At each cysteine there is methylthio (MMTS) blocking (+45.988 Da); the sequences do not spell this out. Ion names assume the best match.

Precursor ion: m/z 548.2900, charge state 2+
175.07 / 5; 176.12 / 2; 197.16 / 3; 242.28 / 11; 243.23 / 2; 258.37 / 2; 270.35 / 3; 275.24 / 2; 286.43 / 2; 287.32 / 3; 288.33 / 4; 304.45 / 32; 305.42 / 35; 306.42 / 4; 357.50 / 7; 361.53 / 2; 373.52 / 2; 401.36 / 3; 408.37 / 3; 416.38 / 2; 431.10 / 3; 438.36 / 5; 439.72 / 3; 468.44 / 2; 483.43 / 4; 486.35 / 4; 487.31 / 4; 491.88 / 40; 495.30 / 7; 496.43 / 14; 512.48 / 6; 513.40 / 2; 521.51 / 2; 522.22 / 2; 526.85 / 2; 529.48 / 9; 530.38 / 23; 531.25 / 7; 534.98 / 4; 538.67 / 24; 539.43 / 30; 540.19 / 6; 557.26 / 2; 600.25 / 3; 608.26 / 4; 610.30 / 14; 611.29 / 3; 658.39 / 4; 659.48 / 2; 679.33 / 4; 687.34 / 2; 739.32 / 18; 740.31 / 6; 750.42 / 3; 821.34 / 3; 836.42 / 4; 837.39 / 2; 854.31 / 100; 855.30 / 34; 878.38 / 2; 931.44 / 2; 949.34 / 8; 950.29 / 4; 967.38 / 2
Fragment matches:
mz,ion
275.24,y2 +QK
438.36,y3 +Y
610.30,y5 +AT
739.32,y6 +E
854.31,y7 +D
491.88,y8^2 +K
242.28,b2 +LK
486.35,b4 +DE
658.39,b6 +AT
821.34,b7 +Y
949.34,b8 +Q
836.42,y7-H2O
529.48,a5
611.29,y5 isotope
659.48,b6 isotope
740.31,y6 isotope
855.30,y7 isotope
950.29,b8 isotope
ID: LKDEATYQK
Confidence in the match: high
Other contenders: none
PTMs: none | Theoretical neutral mass: 1094.5608 Da | Mass error: +4.2 ppm | Share of listed intensity explained: 49% | Precursor neutral mass: 1094.565 Da | Residues whose order the peaks leave open: A5-T6

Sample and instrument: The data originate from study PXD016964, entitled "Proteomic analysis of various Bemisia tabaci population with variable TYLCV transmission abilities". The sample was obtained from Bemisia tabaci. The sample: material: whole adult insects; medium: cotton seedlings. Proteins were digested with trypsin. Tandem mass spectra were obtained on LTQ Orbitrap Velos. Fragment m/z values are accurate only to about 0.5.